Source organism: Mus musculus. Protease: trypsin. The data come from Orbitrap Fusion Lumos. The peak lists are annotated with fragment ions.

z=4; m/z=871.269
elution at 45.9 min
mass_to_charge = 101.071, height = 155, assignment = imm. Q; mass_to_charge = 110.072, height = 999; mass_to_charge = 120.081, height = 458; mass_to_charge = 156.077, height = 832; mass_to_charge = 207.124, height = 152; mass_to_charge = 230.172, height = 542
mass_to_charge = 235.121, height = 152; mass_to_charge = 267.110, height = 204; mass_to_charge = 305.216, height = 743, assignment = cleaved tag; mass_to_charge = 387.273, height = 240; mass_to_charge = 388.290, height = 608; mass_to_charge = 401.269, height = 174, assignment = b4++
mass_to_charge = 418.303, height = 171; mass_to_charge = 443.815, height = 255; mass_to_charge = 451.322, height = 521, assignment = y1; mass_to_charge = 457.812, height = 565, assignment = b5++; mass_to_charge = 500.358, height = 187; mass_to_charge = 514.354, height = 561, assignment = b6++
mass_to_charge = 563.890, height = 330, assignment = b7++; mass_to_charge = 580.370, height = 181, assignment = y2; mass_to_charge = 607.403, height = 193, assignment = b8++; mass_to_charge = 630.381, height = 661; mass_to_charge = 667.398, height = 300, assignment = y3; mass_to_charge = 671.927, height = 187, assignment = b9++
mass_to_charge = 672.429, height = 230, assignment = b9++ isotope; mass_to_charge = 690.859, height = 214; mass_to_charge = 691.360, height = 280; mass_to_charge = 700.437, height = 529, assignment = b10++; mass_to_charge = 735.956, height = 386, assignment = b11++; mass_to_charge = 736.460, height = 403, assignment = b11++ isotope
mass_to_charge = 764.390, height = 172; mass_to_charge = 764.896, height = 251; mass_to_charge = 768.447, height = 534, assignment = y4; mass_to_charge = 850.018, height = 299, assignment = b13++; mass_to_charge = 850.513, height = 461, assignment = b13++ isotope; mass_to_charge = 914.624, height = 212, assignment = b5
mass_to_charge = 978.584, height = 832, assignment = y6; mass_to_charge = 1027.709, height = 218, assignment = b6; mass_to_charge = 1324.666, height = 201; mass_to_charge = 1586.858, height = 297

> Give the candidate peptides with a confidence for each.
(+304.21)-RLNIIIVSEGAIDMQNK(+304.21)PITSEK(+304.21) (almost certain)

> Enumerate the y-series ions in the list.
y1, y2, y3, y4 and y6.

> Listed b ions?
b4, b5, b6, b7, b8, b9, b10, b11 and b13.